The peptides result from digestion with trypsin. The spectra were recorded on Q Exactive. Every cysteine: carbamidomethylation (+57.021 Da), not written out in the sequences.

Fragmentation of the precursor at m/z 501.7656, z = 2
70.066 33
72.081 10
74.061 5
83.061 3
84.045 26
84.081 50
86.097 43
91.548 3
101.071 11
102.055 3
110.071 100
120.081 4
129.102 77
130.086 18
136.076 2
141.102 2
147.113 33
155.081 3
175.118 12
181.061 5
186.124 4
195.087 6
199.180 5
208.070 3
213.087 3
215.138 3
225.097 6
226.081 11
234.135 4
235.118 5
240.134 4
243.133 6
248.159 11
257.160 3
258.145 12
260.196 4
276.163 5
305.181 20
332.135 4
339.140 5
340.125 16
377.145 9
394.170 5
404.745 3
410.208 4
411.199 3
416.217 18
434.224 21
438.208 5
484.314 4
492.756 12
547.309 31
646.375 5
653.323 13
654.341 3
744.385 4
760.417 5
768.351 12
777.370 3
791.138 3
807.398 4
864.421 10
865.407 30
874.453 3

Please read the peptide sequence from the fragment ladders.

The precursor, m/z 501.7656 with charge state 2+, has neutral mass 1001.517 Da.

From a start of water plus a proton (19.018), the y ions read from the C-terminal end:
y1 147.113: +128.095 = K
y2 248.159: +101.046 = T
y3 305.181: +57.022 = G
y4 434.224: +129.043 = E
y5 547.309: +113.085 = L/I
y6 646.375: +99.066 = V
y7 760.417: +114.042 = N
y8 874.453: +114.036 = N
The gap from the last y ion to the whole peptide (MH+) is 128.07, which corresponds to Q

The peptide that matches is QNNVIEGTK, with a calculated mass of 1001.514 Da. The ladders do not distinguish L from I.

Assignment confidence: 0.99
Fragment assignments: 147.113: y1+, 248.159: y2+, 305.181: y3+, 434.224: y4+, 547.309: y5+, 646.375: y6+, 760.417: y7+, 874.453: y8+, 129.102: y1-H2O+, 130.086: y1-NH3+, 416.217: y4-H2O+, 225.097: b2-H2O+, 226.081: b2-NH3+, 339.140: b3-H2O+, 340.125: b3-NH3+, 438.208: b4-H2O+, 101.071: a1+, 492.756: prec-H2O++, 72.081: imm(V), 74.061: imm(T), 84.045: imm(E-H2O), 84.081: imm(K-NH3), 86.097: imm(L/I), 102.055: imm(E)